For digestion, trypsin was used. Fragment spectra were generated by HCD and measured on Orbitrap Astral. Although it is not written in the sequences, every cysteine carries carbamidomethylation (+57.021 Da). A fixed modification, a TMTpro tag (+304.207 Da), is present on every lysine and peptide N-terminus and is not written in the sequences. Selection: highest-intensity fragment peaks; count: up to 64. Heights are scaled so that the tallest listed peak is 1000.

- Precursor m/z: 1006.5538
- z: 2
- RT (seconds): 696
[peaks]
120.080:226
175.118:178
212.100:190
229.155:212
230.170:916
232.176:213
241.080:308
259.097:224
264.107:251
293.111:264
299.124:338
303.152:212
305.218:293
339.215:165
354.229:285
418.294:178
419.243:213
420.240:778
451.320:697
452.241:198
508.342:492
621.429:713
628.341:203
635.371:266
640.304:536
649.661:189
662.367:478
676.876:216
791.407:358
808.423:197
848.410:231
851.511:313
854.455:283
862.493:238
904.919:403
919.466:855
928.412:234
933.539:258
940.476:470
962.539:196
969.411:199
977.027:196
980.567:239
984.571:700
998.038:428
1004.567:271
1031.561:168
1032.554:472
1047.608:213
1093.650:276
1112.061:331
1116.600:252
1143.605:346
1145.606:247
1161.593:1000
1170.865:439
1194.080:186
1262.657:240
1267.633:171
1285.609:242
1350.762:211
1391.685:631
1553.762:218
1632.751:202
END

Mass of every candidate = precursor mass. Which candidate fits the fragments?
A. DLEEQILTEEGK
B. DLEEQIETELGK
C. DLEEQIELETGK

Answer: B, DLEEQIETELGK.

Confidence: 99%
Assigned peaks: {"y1": 451.320, "y2": 508.342, "y3": 621.429, "y5": 851.511, "y6": 980.567, "y7": 1093.650, "y9": 1350.762, "b1": 420.240, "b3": 662.367, "b4": 791.407, "b5": 919.466, "b6": 1032.554, "b7": 1161.593, "b8": 1262.657, "b9": 1391.685, "y6-H2O": 962.539, "b7-H2O": 1143.605, "precursor-NH3++": 998.038}